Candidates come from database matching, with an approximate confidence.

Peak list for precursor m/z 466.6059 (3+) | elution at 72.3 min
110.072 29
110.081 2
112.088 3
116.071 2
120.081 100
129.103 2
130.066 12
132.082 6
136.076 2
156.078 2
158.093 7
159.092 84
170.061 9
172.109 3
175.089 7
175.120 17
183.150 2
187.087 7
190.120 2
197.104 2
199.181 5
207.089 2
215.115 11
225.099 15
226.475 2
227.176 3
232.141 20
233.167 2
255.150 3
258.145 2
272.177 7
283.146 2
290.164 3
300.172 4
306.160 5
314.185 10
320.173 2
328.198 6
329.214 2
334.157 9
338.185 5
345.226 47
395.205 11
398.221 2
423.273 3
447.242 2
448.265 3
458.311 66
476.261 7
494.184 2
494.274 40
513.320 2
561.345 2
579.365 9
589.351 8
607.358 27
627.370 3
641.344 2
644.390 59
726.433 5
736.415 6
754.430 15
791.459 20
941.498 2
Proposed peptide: HSIGVLFWLLGR [99%]
Modified residues: none | Molecular formula: C68H104N18O14 | Monoisotopic mass: 1396.7979 Da | Error: -1.5 ppm | Share of listed intensity explained: 88% | Cleavages seen: 10 of 11 | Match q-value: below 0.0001 | Residues the ladder does not order: H1-S2
Peak identities: [(110.072, "immonium H"), (112.088, "immonium R-NH3"), (120.081, "immonium F"), (158.093, "y1-NH3"), (159.092, "immonium W"), (175.120, "y1"), (197.104, "a2"), (199.181, "internal LL-CO"), (207.089, "b2-H2O"), (215.115, "y2-NH3"), (225.099, "b2"), (227.176, "internal LL"), (232.141, "y2"), (258.145, "internal SIG"), (272.177, "internal WL-CO"), (300.172, "internal WL"), (306.160, "internal FW-CO"), (314.185, "y5-NH3++"), (320.173, "b3-H2O"), (328.198, "y3-NH3"), (334.157, "internal FW"), (338.185, "b3"), (345.226, "y3"), (395.205, "b4"), (447.242, "internal LFW"), (458.311, "y4"), (476.261, "b5-H2O"), (494.274, "b5"), (579.365, "a6"), (589.351, "b6-H2O"), (607.358, "b6"), (644.390, "y5"), (726.433, "a7"), (736.415, "b7-H2O"), (754.430, "b7"), (791.459, "y6")]

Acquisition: Proteins were cut into peptides with trypsin. Fragmentation was carried out by HCD.